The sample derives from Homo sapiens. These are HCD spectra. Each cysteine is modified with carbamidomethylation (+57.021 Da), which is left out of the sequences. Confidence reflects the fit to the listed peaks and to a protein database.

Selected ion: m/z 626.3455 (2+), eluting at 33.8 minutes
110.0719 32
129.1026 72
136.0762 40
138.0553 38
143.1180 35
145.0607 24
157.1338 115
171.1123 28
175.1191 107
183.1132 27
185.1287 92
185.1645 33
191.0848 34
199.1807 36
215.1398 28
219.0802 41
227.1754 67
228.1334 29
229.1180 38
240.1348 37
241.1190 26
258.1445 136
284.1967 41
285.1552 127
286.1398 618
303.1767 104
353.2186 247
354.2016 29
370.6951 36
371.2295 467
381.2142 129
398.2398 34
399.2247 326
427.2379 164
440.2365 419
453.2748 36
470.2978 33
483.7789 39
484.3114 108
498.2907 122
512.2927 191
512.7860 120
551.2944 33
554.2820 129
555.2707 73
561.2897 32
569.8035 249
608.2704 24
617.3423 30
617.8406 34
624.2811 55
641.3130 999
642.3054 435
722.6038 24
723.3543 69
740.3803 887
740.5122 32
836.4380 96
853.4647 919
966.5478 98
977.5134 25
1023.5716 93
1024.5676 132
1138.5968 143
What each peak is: 110.07: immonium H, 143.12: internal GI-CO, 171.11: internal GI, 175.12: y1, 199.18: internal IL-CO, 227.18: internal IL, 229.12: b2, 258.14: a3, 284.20: internal GIL, 286.14: b3, 303.18: y3, 370.70: y7++, 371.23: a4, 381.21: b4-H2O, 399.22: b4, 427.24: y8++, 440.24: y4, 483.78: y9++, 512.29: y10++, 554.28: y5, 561.29: y11-NH3++, 569.80: y11++, 617.34: p-H2O++, 617.84: p-H2O++ isotope, 624.28: y6-NH3, 641.31: y6, 723.35: y7-NH3, 740.38: y7, 836.44: y8-NH3, 853.46: y8, 966.55: y9, 1023.57: y10, 1138.60: y11
Putative IDs:
1) LN(+0.98)GILVSNHGAR | confident, 99%
Molecular formula: C53H90N18O17
Explained intensity: 75%
Cleavages seen: 10 of 11